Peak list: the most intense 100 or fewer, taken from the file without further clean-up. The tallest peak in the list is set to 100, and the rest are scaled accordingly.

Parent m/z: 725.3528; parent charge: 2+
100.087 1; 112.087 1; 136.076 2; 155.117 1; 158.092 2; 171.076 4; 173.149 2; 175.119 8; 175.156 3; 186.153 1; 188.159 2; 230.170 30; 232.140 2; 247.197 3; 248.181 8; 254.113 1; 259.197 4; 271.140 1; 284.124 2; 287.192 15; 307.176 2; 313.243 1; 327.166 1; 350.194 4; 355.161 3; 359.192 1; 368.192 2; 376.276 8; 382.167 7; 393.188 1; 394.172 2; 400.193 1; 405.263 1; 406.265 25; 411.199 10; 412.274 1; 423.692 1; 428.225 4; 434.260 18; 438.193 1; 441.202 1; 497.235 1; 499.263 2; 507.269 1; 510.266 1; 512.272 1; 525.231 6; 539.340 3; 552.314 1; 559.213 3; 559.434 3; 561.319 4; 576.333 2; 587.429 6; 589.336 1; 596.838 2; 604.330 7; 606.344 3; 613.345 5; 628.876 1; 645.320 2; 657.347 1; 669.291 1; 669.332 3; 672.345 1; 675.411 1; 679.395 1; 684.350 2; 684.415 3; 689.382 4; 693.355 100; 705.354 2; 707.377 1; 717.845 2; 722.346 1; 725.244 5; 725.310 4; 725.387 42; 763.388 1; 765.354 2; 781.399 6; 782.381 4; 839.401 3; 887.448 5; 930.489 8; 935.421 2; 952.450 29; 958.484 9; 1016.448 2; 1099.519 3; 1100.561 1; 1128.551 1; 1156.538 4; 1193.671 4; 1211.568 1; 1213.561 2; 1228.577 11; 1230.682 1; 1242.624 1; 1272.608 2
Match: [TMT6plex]-GFP[Oxidation]GP[Oxidation]P[Oxidation]GAP[Oxidation]GM[Oxidation]R (prob. 0.70); or something unlisted (prob. 0.30)
Peak annotations:
175.119 y1+
423.692 y8++
1016.448 y10+
287.192 b1+
434.260 b2+
604.330 b4+
887.448 b7+
958.484 b8+
1128.551 b10+
158.092 y1-NH3+
428.225 y4-CH4SO+
499.263 y5-CH4SO+
669.332 y7-CH4SO+
782.381 y8-CH4SO+
839.401 y9-CH4SO+
952.450 y10-CH4SO+
1099.519 y11-CH4SO+
259.197 a1+
406.265 a2+
576.333 a4+
930.489 a8+
1100.561 a10+
693.355 p-CH4SO++
284.124 internal-P[Oxidation]GP[Oxidation]
355.161 internal-P[Oxidation]P[Oxidation]GA
525.231 internal-P[Oxidation]GP[Oxidation]P[Oxidation]GA
112.087 immonium R-NH3
230.170 tag ion

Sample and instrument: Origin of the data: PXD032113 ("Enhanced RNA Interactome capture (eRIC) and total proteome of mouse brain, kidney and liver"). Derived from Mus musculus. Sample details: strain: C57BL/6J; genotype: wild type. The protease used was trypsin. Acquisition instrument: Orbitrap Fusion Lumos.